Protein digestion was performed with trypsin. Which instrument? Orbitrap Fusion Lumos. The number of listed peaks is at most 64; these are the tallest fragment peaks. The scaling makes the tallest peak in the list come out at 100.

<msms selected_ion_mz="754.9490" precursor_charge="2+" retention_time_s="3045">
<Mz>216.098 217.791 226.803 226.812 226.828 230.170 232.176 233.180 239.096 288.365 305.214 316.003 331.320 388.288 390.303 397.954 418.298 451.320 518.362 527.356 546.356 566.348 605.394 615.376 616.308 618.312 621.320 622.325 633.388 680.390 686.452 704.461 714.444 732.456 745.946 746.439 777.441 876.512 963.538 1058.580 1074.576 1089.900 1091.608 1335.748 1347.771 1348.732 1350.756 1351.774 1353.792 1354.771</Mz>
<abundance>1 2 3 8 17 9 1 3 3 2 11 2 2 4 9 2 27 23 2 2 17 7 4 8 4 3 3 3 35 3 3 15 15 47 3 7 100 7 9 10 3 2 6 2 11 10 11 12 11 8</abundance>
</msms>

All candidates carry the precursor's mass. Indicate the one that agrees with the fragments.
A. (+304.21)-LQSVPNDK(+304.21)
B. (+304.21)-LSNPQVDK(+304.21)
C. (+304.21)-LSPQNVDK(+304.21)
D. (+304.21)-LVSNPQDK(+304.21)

(+304.21)-LQSVPNDK(+304.21), listed as A.

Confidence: very strong
Peak identities: int. QS 216.098, whole tag 305.214, a1 390.303, b1 418.298, y1 451.320, a2 518.362, b2 546.356, y2 566.348, a3 605.394, b3-18 615.376, b3 633.388, y3 680.390, a4 704.461, b4-18 714.444, b4 732.456, prec-18^2 745.946, prec-17^2 746.439, y4 777.441, y5 876.512, y6 963.538, b7 1058.580, y7-17 1074.576, y7 1091.608